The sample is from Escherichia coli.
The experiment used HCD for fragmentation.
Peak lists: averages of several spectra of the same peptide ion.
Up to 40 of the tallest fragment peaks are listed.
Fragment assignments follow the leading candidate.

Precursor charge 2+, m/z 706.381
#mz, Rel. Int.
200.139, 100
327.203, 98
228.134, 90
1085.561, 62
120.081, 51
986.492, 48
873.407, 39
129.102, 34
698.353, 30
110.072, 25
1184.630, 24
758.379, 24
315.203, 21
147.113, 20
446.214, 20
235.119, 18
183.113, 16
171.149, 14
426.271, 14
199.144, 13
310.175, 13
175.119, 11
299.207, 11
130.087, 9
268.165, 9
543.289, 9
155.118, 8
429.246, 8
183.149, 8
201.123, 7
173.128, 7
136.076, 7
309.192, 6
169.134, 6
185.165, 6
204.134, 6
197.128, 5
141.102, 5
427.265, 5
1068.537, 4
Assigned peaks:
147.113	y1+ +K
315.203	y3+ +PA
429.246	y4+ +N
543.289	y5+ +N
758.379	y7+ +SQ
873.407	y8+ +D
986.492	y9+ +L
1085.561	y10+ +V
1184.630	y11+ +V
228.134	b2+ +NL
327.203	b3+ +V
426.271	b4+ +V
129.102	y1-H2O+
130.087	y1-NH3+
201.123	y2-NH3+
1068.537	y10-NH3+
309.192	b3-H2O+
310.175	b3-NH3+
200.139	a2+
299.207	a3+
171.149	int(VV-CO)
199.144	int(VV)
ID: NLVVLDSQNNPAK (confident, 99%)
Elemental formula: C60H102N18O21
Calculated monoisotopic mass: 1410.7467 Da
Share of listed intensity explained: 73%
Cleavages seen: 9 of 12
Protein's organism: Escherichia coli
Order taken from the database: N1-L2, S7-Q8, P11-A12